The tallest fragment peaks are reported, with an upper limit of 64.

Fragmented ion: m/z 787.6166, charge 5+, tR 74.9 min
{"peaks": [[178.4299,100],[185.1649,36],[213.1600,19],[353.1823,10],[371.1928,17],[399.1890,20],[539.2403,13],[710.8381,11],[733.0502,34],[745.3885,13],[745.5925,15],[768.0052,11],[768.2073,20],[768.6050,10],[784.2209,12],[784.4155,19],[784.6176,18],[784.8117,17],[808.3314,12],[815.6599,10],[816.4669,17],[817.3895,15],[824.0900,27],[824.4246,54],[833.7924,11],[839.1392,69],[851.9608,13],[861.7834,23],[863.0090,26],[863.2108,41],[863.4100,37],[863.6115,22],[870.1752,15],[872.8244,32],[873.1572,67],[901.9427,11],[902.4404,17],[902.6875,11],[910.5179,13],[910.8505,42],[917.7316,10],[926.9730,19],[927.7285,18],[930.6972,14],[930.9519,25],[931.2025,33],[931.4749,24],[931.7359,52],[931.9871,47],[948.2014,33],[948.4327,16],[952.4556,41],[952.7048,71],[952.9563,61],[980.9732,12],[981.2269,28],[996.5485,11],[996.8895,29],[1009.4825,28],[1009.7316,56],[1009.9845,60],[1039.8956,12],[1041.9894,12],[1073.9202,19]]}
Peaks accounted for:
816.4669,y7+
839.1392,y22+++
872.8244,y23+++ +T
910.5179,y24+++ +L
1039.8956,y27+++ +MEQ
213.1600,b2+ +VI
817.3895,b8+
948.4327,b9+ +M
185.1649,a2+
873.1572,y23+++ isotope
Leading candidate: VIGNM(+15.99)GQTMEQLTPELKSSILKC(+57.02)VQSTKPSLMIQK (tentative); alternatively VIGNMGQTM(+15.99)EQLTPELKSSILKC(+57.02)VQSTKPSLMIQK (speculative)

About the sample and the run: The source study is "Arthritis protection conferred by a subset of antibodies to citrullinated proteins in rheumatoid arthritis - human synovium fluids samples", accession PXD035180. Source species: Homo sapiens. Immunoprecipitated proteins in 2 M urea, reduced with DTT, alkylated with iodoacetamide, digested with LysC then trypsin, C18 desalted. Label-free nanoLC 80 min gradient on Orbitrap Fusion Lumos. Experimental condition: material: synovial fluid, immunoprecipitated; clinical group: rheumatoid arthritis. Enzyme: trypsin. MS instrument: Orbitrap Fusion Lumos | fragmentation: HCD.